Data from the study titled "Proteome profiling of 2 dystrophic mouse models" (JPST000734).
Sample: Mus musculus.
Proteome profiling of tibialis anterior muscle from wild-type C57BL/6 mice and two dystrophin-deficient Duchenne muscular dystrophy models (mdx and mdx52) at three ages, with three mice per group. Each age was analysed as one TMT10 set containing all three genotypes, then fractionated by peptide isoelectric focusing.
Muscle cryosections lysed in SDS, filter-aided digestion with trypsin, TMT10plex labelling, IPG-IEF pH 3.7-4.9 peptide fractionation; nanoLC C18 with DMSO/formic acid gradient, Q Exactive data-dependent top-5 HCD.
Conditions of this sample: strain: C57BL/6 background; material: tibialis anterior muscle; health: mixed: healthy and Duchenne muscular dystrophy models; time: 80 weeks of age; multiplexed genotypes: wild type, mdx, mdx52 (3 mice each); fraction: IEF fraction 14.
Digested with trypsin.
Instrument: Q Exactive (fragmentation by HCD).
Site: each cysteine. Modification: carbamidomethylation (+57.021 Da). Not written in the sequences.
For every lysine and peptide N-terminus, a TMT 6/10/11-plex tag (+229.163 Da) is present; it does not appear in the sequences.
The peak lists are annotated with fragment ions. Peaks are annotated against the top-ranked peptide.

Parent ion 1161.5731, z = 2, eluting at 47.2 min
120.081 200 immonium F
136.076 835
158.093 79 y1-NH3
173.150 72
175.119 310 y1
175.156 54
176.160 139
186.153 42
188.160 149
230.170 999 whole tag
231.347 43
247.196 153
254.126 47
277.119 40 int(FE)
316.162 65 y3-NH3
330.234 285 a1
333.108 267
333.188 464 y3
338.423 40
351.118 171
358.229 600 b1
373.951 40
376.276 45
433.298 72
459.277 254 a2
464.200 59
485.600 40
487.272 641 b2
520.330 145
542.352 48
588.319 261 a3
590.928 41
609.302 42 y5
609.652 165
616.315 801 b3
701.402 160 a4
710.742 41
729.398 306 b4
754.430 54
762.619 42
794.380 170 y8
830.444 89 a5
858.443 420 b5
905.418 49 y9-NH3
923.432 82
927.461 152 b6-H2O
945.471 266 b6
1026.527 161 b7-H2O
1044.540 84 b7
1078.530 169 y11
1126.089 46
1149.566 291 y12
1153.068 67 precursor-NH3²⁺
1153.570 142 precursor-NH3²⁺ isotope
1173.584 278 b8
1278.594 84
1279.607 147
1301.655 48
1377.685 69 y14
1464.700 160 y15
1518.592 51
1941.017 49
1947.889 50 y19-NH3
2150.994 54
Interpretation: QEELESVEAGVQGGAFEGTR
ID confidence: firm, 99%
Competing matches: -
Chemical formula: C95[13C]4H157N26[15N]O37; Monoisotopic mass: 2321.1338 Da; Error: -0.9 ppm; Bonds covered: 13 of 19; Protein match: EH domain-containing protein 2 (Ehd2, Q8BH64); Species: Mus musculus; Measured neutral mass: 2321.132 Da; Residues whose order the peaks leave open: G10-Q12, G13-A15, F16-E17, G18-T19